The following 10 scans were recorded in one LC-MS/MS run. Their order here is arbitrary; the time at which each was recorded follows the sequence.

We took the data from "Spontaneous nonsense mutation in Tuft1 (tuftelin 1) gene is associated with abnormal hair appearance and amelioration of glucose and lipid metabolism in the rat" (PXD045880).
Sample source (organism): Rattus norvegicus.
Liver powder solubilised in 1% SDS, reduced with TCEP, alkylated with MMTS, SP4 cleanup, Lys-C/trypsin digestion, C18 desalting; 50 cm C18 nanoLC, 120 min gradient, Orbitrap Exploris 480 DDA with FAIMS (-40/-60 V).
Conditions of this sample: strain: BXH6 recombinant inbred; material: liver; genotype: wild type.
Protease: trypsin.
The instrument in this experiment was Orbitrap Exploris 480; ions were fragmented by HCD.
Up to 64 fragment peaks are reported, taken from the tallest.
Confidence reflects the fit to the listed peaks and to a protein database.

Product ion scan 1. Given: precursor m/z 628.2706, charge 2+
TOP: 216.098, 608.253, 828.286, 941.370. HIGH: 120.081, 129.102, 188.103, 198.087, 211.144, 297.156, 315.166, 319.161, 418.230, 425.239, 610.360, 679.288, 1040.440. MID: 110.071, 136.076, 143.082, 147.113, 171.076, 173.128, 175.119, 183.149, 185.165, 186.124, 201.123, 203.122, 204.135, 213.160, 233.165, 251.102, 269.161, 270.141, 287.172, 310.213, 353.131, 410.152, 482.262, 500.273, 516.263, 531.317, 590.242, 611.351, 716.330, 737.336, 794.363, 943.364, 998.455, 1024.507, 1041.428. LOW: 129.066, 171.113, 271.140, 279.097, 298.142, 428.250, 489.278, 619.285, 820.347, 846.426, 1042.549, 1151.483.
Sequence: NTVIC(mmts)APTGC(mmts)GK
Confidence: very high, 99%
Lower-ranked matches: -
Ion assignments:
147.113 → y1 +K
204.135 → y2 +G
353.131 → y3 +C(mmts)
410.152 → y4 +G
608.253 → y6 +PT
679.288 → y7 +A
828.286 → y8 +C(mmts)
941.370 → y9 +I
1040.440 → y10 +V
216.098 → b2 +NT
315.166 → b3 +V
428.250 → b4 +I
129.102 → y1-H2O
186.124 → y2-H2O
590.242 → y6-H2O
198.087 → b2-H2O
297.156 → b3-H2O
298.142 → b3-NH3
188.103 → a2
287.172 → a3
173.128 → int TV-CO
185.165 → int VI-CO
201.123 → int TV
213.160 → int VI
Retention time: 66.5 min

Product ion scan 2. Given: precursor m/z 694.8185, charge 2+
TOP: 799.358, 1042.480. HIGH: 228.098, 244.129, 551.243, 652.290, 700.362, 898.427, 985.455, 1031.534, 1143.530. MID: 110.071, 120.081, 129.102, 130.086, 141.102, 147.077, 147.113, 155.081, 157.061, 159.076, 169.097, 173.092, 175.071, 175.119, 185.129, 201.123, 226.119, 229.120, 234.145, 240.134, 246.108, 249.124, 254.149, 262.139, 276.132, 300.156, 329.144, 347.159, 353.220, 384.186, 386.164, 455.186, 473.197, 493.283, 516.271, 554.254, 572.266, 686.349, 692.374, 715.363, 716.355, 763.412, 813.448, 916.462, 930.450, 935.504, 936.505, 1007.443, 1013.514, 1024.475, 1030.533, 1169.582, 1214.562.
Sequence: SSATGSVFTGC(mmts)AVR
Confidence: very high, 99%
Lower-ranked matches: -
Ion assignments:
175.119 → y1 +R
551.243 → y5
652.290 → y6 +T
799.358 → y7 +F
898.427 → y8 +V
985.455 → y9 +S
1042.480 → y10 +G
1143.530 → y11 +T
572.266 → y11++
1214.562 → y12 +A
175.071 → b2 +SS
246.108 → b3 +A
347.159 → b4 +T
1024.475 → y10-H2O
157.061 → b2-H2O
228.098 → b3-H2O
329.144 → b4-H2O
386.164 → b5-H2O
473.197 → b6-H2O
147.077 → a2
155.081 → int AT-H2O
159.076 → int SA
173.092 → int AT
226.119 → int GSV-H2O
244.129 → int GSV
249.124 → int FT
120.081 → immonium F
Retention time: 68.3 min

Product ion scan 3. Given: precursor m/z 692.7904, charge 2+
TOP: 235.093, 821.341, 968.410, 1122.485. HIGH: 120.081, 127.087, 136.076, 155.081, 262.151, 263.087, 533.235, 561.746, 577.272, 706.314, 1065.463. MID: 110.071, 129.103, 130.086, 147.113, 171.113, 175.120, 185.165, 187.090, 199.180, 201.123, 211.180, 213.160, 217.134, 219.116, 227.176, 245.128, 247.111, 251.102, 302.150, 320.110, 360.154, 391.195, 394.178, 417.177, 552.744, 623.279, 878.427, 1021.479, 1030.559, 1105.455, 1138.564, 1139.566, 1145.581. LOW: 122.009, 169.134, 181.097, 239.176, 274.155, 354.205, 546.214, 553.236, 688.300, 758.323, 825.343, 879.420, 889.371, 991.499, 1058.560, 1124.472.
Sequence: C(mmts)LGPFDEWESR
Confidence: very high, 99%
Lower-ranked matches: -
Ion assignments:
175.120 → y1 +R
262.151 → y2 +S
391.195 → y3 +E
577.272 → y4 +W
706.314 → y5 +E
821.341 → y6 +D
968.410 → y7 +F
1065.463 → y8 +P
533.235 → y8++
1122.485 → y9 +G
561.746 → y9++
263.087 → b2 +C(mmts)L
320.110 → b3 +G
688.300 → y5-H2O
1105.455 → y9-NH3
552.744 → y9-H2O++
553.236 → y9-NH3++
546.214 → b5-H2O
122.009 → a1
235.093 → a2
127.087 → int GP-CO
155.081 → int GP
171.113 → int LG
217.134 → int PF-CO
245.128 → int PF
302.150 → int GPF
360.154 → int PFD
417.177 → int GPFD
120.081 → immonium F
Retention time: 94.0 min

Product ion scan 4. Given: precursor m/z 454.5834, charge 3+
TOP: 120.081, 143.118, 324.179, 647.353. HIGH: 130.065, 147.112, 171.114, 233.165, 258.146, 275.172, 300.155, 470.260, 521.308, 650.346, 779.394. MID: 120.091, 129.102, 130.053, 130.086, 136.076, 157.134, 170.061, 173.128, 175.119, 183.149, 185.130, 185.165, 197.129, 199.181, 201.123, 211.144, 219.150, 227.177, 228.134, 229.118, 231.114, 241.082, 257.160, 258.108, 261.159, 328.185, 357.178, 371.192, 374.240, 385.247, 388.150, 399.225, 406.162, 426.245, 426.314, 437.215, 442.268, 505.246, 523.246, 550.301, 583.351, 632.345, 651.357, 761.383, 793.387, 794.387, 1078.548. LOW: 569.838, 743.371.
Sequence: AVLDAIEEFVQK
Confidence: very high, 99%
Lower-ranked matches: -
Ion assignments:
147.112 → y1 +K
275.172 → y2 +Q
374.240 → y3 +V
521.308 → y4 +F
261.159 → y4++
650.346 → y5 +E
779.394 → y6 +E
1078.548 → y9 +DAI
171.114 → b2 +AV
399.225 → b4 +LD
470.260 → b5 +A
583.351 → b6 +I
129.102 → y1-H2O
130.086 → y1-NH3
257.160 → y2-H2O
258.146 → y2-NH3
632.345 → y5-H2O
761.383 → y6-H2O
143.118 → a2
442.268 → a5
157.134 → int AI-CO
185.130 → int AI
201.123 → int LD-CO
228.134 → int VQ
229.118 → int LD
300.155 → int LDA
328.185 → int VLD
388.150 → int EEF-H2O
406.162 → int EEF
120.081 → immonium F
Retention time: 108.4 min

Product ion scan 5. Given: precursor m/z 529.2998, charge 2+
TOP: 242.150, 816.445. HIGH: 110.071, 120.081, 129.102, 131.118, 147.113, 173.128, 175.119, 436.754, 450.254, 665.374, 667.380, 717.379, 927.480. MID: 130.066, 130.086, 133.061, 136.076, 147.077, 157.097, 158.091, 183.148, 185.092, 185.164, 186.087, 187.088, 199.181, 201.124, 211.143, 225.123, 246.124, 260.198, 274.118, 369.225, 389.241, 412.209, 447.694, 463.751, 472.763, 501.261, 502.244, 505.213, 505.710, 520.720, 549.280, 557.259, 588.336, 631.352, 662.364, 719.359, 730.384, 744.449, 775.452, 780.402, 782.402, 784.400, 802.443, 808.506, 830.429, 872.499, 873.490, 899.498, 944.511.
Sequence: LQVEAQELK
Confidence: very high, 99%
Lower-ranked matches: -
Ion assignments:
147.113 → y1 +K
260.198 → y2 +L
389.241 → y3 +E
588.336 → y5 +AQ
717.379 → y6 +E
816.445 → y7 +V
944.511 → y8 +Q
472.763 → y8++
242.150 → b2 +LQ
129.102 → y1-H2O
130.086 → y1-NH3
927.480 → y8-NH3
463.751 → y8-H2O++
225.123 → b2-NH3
780.402 → b7-H2O
Retention time: 41.9 min

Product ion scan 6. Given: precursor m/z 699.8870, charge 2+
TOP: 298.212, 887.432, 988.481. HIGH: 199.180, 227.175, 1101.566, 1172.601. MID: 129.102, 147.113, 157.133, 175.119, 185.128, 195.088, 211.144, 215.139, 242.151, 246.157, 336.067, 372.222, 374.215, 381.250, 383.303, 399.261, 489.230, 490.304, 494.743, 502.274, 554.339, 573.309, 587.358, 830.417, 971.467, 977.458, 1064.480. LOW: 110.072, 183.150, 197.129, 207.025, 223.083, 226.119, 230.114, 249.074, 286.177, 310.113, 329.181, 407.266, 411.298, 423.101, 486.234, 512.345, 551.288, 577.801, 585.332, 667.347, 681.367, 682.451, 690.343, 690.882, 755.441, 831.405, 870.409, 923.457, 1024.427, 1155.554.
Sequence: LLAITGEQAQQAR
Confidence: very high, 99%
Lower-ranked matches: -
Ion assignments:
175.119 → y1 +R
246.157 → y2 +A
374.215 → y3 +Q
502.274 → y4 +Q
573.309 → y5 +A
830.417 → y7 +EQ
887.432 → y8 +G
988.481 → y9 +T
494.743 → y9++
1101.566 → y10 +I
551.288 → y10++
1172.601 → y11 +A
227.175 → b2 +LL
298.212 → b3 +A
411.298 → b4 +I
512.345 → b5 +T
870.409 → y8-NH3
486.234 → y9-NH3++
577.801 → y11-H2O++
199.180 → a2
383.303 → a4
690.882 → precursor-H2O++
157.133 → int LA-CO
185.128 → int LA
197.129 → int IT-H2O
215.139 → int IT
286.177 → int AIT
399.261 → int LAIT
Retention time: 48.3 min

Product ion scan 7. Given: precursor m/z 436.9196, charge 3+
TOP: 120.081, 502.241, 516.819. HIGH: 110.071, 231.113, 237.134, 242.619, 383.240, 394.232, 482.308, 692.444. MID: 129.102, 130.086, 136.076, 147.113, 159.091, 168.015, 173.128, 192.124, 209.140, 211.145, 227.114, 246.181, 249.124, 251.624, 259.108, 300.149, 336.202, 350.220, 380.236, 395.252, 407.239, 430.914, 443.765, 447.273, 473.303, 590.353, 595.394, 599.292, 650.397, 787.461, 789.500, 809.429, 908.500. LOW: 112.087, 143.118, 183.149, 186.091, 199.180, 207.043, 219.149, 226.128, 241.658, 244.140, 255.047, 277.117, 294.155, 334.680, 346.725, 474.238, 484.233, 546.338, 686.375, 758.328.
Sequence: EFSRPPLVHVK
Confidence: very high, 99%
Lower-ranked matches: -
Ion assignments:
147.113 → y1 +K
246.181 → y2 +V
383.240 → y3 +H
192.124 → y3++
482.308 → y4 +V
241.658 → y4++
595.394 → y5 +L
692.444 → y6 +P
346.725 → y6++
789.500 → y7 +P
395.252 → y7++
473.303 → y8++ +R
516.819 → y9++ +S
590.353 → y10++ +F
277.117 → b2 +EF
129.102 → y1-H2O
130.086 → y1-NH3
259.108 → b2-H2O
502.241 → b4-H2O
251.624 → b4-H2O++
599.292 → b5-H2O
300.149 → b5-H2O++
809.429 → b7-H2O
908.500 → b8-H2O
249.124 → a2
430.914 → precursor-H2O+++
183.149 → int PL-CO
209.140 → int VH-CO
211.145 → int PL
226.128 → int SR-H2O
237.134 → int VH
244.140 → int SR
336.202 → int VHV
350.220 → int LVH
447.273 → int PLVH
546.338 → int PLVHV
110.071 → immonium H
112.087 → immonium R-NH3
120.081 → immonium F
Retention time: 67.5 min

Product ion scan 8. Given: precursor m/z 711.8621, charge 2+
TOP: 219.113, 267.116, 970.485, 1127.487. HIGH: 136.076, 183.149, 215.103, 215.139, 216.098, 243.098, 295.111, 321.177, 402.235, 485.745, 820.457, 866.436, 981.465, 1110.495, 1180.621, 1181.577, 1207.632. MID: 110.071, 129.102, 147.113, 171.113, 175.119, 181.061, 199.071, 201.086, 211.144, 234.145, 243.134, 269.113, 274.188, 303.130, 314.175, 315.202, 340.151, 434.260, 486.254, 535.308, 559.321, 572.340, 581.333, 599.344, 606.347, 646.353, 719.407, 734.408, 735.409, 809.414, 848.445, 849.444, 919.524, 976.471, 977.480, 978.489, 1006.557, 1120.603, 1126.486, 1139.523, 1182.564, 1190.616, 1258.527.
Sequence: SQSNSVTFGISPAK
Confidence: very high, 99%
Lower-ranked matches: -
Ion assignments:
147.113 → y1 +K
315.202 → y3 +PA
402.235 → y4 +S
572.340 → y6 +GI
719.407 → y7 +F
820.457 → y8 +T
919.524 → y9 +V
1006.557 → y10 +S
1120.603 → y11 +N
1207.632 → y12 +S
216.098 → b2 +SQ
303.130 → b3 +S
129.102 → y1-H2O
199.071 → b2-NH3
Another precursor seems to contribute: YMC(mmts)ENQATISSK (2+), giving y2 234.145, b2 295.111, y3 321.177, y4 434.260, y5 535.308, y6 606.347, y7 734.408, y8 848.445, y10 1126.486
Retention time: 53.2 min

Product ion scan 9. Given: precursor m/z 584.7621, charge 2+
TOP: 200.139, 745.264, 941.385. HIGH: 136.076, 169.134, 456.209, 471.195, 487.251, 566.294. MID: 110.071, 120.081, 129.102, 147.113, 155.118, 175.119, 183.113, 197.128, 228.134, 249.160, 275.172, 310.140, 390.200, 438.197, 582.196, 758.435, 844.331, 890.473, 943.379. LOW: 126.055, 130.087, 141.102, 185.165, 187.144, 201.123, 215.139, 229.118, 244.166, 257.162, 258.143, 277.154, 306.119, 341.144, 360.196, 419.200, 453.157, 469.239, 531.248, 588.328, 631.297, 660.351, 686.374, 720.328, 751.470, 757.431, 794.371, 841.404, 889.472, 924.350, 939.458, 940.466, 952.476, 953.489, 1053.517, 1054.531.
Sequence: NIPVYEC(mmts)ER
Confidence: very high, 99%
Lower-ranked matches: -
Ion assignments:
175.119 → y1 +R
453.157 → y3 +C(mmts)E
582.196 → y4 +E
745.264 → y5 +Y
844.331 → y6 +V
941.385 → y7 +P
471.195 → y7++
228.134 → b2 +NI
924.350 → y7-NH3
200.139 → a2
169.134 → int PV-CO
197.128 → int PV
136.076 → immonium Y
Retention time: 60.2 min

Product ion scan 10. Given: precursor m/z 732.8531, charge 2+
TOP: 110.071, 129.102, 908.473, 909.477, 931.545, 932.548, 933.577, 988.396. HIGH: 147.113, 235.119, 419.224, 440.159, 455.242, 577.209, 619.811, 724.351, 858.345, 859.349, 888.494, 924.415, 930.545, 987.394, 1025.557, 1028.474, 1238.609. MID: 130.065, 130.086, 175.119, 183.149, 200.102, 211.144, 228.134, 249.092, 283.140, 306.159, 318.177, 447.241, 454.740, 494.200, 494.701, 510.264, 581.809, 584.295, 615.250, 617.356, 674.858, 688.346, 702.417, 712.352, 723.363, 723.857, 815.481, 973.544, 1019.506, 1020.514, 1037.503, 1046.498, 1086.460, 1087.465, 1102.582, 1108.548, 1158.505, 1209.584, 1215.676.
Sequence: (ac)-MEHHWGLITGNK
Confidence: high, 90%
Lower-ranked matches: -
Ion assignments:
147.113 → y1 +K
318.177 → y3 +GN
419.224 → y4 +T
702.417 → y7 +GLI
888.494 → y8 +W
1025.557 → y9 +H
581.809 → y10++ +H
440.159 → b3 +(ac)-MEH
1046.498 → b8
129.102 → y1-H2O
130.086 → y1-NH3
1028.474 → b8-H2O
723.857 → precursor-H2O++
724.351 → precursor-NH3++
110.071 → immonium H
Retention time: 58.3 min